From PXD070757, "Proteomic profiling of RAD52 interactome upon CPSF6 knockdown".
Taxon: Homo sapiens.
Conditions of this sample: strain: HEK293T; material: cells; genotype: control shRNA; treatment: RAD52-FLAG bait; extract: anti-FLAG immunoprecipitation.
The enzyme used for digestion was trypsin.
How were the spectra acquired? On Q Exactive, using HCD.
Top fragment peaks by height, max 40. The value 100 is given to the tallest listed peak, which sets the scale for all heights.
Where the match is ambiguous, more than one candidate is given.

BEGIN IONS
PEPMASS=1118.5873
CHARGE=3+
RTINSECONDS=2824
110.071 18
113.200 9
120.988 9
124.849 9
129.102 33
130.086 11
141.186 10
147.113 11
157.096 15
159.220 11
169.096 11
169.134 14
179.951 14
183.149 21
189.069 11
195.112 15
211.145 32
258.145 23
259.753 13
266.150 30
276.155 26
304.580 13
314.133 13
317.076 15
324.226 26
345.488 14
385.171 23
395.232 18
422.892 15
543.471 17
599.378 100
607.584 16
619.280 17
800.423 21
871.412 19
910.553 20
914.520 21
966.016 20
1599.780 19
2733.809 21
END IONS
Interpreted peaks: y1 (147.113) | y2 (276.155) | y5 (599.378) | y8 (914.520) | y1-H2O (129.102) | y1-NH3 (130.086) | y2-H2O (258.145) | b2-H2O (169.096) | int APP (266.150) | int SEP (314.133) | int PLL (324.226) | int PSAE (385.171) | int PPVT (395.232) | imm(H) (110.071)
Sequence: VSTPSAEKSEAAPPAPPVTHSTPVTVSEPLLEK
How sure: 0.60
Measured neutral mass: 3352.740 Da